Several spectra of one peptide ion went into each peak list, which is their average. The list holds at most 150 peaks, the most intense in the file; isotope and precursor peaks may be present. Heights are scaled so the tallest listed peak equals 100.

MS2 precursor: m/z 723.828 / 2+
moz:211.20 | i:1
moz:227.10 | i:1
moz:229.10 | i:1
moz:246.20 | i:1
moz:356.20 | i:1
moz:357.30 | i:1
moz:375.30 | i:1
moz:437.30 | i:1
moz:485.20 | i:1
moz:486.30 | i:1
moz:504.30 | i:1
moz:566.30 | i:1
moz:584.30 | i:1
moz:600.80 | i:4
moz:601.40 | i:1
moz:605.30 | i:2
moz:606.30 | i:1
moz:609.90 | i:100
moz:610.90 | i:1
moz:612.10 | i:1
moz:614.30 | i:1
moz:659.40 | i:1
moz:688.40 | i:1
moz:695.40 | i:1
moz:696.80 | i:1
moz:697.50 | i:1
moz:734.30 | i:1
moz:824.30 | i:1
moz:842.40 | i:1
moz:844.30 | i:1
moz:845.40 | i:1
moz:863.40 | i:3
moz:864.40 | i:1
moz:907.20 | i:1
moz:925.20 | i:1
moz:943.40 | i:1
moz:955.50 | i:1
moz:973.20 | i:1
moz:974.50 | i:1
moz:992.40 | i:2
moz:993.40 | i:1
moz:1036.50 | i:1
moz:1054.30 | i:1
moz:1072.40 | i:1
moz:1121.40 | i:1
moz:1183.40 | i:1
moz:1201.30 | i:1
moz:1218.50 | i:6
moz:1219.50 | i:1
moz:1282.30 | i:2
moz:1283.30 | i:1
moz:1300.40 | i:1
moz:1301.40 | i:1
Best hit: EVPEEEETEEVK (confidence 0.90)
Modified residues: none | Molecular formula: C60H95N13O28 | Calculated mass: 1445.6409 Da | Backbone bonds with an ion: 3 of 11 | Order not shown by the fragments: E1-V2, P3-E4, E6-K12
Ion assignments: {"600.80": "y_10-H2O++", "609.90": "y_10++", "863.40": "y_7", "864.40": "y_7 13C", "992.40": "y_8", "993.40": "y_8 13C", "1218.50": "y_10", "1219.50": "y_10 13C"}

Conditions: This one is from Schizosaccharomyces pombe. How were the ions fragmented? By CID. The fragment scans are low resolution (about ±0.5 m/z).